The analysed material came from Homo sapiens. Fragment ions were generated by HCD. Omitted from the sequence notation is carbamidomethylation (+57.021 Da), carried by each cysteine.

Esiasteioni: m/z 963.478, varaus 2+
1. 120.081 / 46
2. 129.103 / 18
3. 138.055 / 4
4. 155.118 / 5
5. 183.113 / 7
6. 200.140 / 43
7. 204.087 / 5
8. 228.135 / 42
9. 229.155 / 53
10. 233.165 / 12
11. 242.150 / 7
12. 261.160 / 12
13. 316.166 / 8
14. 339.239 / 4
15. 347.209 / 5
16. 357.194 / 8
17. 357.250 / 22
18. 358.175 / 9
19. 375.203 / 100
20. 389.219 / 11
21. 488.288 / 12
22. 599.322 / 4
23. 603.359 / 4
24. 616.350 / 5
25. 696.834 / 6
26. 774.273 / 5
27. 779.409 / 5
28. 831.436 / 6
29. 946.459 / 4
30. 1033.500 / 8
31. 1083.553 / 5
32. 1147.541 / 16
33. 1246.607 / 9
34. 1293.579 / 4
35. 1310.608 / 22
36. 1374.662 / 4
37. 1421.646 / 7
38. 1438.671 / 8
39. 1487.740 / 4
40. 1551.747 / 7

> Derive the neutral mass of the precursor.
Subtract 1.00728 from the m/z and multiply the result by 2: 1924.941 Da.

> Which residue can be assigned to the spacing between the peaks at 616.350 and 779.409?
Measured gap 163.059 versus residue mass 163.063: a match to tyrosine (Y).

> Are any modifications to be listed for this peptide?
Yes, as follows: oxidation on M12.

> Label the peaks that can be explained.
120.08 → immonium F
200.14 → a2
228.14 → b2
229.16 → y2
233.17 → internal LF-CO
242.15 → internal LQ
261.16 → internal LF
339.24 → y3-H2O
347.21 → a3
357.19 → b3-H2O
357.25 → y3
358.18 → b3-NH3
375.20 → b3
389.22 → internal FLQ
488.29 → b4
599.32 → b5-NH3
603.36 → y5
616.35 → b5
779.41 → b6
831.44 → y7
946.46 → y8
1033.50 → y9
1147.54 → y10
1246.61 → y11-CH4SO
1293.58 → y11-NH3
1310.61 → y11
1374.66 → y12-CH4SO
1421.65 → y12-NH3
1438.67 → y12
1551.75 → y13

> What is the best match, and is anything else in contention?
NLFLQYNSDNNM(+15.99)VKPL
Posterior probability: 99%
Other possibilities: n/a

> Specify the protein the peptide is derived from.
Retinoic acid early transcript 1E (RAET1E, Q8TD07), residues 59 to 74.

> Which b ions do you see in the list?
b2, b3, b4, b5 and b6.

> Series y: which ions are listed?
y2, y3, y5, y7, y8, y9, y10, y11, y12 and y13.

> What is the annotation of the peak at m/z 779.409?
The ion observed at m/z 779.409 is b6. It represents the first 6 residues (NLFLQY), charge 1+.